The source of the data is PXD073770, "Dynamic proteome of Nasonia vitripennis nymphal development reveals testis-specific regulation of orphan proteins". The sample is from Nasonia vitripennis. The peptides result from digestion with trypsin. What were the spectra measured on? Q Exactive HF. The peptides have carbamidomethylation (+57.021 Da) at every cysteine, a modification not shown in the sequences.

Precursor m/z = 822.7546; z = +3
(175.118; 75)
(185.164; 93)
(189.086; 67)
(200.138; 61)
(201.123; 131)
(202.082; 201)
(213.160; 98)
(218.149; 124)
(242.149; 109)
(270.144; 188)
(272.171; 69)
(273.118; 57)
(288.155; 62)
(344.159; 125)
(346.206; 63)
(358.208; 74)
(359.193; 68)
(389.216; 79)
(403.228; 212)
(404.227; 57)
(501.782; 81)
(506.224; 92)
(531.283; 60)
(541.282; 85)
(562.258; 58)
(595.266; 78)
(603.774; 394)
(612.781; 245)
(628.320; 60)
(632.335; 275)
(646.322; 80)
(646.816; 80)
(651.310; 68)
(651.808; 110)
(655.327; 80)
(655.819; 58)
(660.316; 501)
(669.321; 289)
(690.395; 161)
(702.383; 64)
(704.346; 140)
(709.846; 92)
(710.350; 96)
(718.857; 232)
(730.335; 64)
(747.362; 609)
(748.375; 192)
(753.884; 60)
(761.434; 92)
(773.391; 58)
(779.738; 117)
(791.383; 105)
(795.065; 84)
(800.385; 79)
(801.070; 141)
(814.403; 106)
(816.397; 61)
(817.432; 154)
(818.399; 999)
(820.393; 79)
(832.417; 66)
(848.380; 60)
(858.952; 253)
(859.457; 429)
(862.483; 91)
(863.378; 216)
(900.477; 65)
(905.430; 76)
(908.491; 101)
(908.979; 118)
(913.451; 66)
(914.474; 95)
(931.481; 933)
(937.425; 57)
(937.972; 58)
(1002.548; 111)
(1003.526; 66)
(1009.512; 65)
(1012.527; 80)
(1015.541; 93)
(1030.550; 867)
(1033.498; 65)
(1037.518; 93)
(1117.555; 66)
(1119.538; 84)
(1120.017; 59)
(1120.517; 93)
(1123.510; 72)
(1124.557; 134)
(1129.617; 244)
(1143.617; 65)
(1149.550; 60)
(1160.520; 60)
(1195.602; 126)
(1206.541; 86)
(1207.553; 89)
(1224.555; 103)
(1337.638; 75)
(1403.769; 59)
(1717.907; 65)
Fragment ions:
  185.164 internal-LV-CO
  189.086 b2
  200.138 y2-H2O
  201.123 y2-NH3
  213.160 internal-LV
  218.149 y2
  270.144 b3-H2O
  288.155 b3
  346.206 y3
  359.193 b4
  403.228 y4
  506.224 b5
  531.283 y5
  562.258 b10^2+
  603.774 b11-H2O^2+
  612.781 b11^2+
  632.335 y6
  660.316 b12-H2O^2+
  669.321 b12^2+
  709.846 b13-H2O^2+
  710.350 b13-NH3^2+
  718.857 b13^2+
  730.335 y7-NH3
  747.362 y7
  800.385 y8-H2O
  818.399 y8
  931.481 y9
  1030.550 y10
  1123.510 b10
  1129.617 y11
  1206.541 b11-H2O
  1207.553 b11-H2O isotope
  1224.555 b11
  1337.638 b12
Assignment: STVAM[+15.9949]KNDPYTLVVIADTQGQAK, probability 0.99
Mods: oxidation on M5 | Molecular formula: C106H176N28O37S | Precursor mass error: -2.1 ppm | Backbone bonds with an ion: 16 of 22 | Protein: Glucosidase II subunit alpha (A0A7M6URH4)